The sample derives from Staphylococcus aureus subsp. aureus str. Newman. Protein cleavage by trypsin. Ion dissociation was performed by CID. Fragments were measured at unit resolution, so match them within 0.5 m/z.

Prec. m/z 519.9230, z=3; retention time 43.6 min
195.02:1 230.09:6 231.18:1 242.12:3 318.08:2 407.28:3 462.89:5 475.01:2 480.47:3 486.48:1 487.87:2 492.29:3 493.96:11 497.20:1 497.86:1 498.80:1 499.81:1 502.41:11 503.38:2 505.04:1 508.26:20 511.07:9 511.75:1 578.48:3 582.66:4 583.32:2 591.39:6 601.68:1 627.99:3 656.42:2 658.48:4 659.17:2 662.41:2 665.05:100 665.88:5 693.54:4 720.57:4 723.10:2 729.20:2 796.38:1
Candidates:
#1 TQFQEYVHQQNK[Label:13C(6)15N(2)] - very high
Modified residues: a heavy SILAC label on K12 | Formula: C62[13C]6H100N18[15N]2O22 | Calculated monoisotopic mass: 1556.7463 Da | Mass error: +0.6 ppm | Matched intensity: 57% | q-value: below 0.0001 | Organism: Staphylococcus aureus
Ion assignments:
230.09: b_2
462.89: y_7++
508.26: y_4-NH3 or b_8-H2O++
591.39: y_9++
665.05: y_10++